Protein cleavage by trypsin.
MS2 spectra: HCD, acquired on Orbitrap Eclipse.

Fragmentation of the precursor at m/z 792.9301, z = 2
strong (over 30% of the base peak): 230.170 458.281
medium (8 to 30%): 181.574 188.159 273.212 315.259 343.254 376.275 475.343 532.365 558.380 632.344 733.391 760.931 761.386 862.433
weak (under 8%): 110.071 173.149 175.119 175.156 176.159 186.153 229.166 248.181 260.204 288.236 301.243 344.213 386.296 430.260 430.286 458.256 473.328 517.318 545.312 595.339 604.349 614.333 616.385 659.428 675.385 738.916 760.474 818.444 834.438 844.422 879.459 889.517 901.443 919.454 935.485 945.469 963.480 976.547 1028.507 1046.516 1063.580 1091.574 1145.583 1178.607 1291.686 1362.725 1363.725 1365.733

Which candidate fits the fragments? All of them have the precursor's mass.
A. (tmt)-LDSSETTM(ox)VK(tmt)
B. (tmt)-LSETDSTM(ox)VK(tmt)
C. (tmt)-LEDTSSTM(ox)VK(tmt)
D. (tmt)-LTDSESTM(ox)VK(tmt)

Candidate A.

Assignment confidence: 99%
Peak labels: 376.28 y1, 475.34 y2, 343.25 b1, 458.28 b2, 545.31 b3, 632.34 b4, 761.39 b5, 862.43 b6, 963.48 b7, 558.38 y3-CH4SO, 659.43 y4-CH4SO, 760.47 y5-CH4SO, 889.52 y6-CH4SO, 976.55 y7-CH4SO, 1063.58 y8-CH4SO, 1178.61 y9-CH4SO, 614.33 b4-H2O, 844.42 b6-H2O, 945.47 b7-H2O, 1046.52 b8-CH4SO, 1145.58 b9-CH4SO, 315.26 a1, 430.29 a2, 517.32 a3, 604.35 a4, 733.39 a5, 834.44 a6, 935.49 a7, 760.93 precursor-CH4SO++, 230.17 tag ion